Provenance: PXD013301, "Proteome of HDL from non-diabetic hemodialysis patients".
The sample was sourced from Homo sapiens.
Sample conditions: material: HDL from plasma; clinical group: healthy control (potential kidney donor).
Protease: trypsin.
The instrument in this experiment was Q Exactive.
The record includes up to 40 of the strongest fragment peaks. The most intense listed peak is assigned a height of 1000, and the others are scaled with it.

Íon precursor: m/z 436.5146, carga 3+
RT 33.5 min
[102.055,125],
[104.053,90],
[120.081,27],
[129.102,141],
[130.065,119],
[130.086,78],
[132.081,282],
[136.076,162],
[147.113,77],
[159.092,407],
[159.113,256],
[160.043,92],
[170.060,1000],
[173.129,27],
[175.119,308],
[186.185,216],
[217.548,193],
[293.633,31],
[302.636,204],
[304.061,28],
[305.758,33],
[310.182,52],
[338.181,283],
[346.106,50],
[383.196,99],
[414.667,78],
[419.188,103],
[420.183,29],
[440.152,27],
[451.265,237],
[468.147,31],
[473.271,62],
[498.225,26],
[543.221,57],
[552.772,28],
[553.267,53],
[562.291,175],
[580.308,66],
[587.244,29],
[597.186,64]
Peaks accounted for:
m/z 175.12: y1+ +R
m/z 338.18: y2+ +Y
m/z 451.27: y3+ +L
m/z 580.31: y4+ +E
m/z 468.15: b3+ +WQE[+23.9581]
m/z 597.19: b4+ +E
m/z 440.15: a3+
m/z 102.06: immonium E
m/z 104.05: immonium M
m/z 136.08: immonium Y
m/z 159.09: immonium W
Hits: {"WQEEMELYR, carrying an aluminium ion in place of three protons (+23.958 Da) at an undetermined site": "90%"}
Neutral mass: 1306.522 Da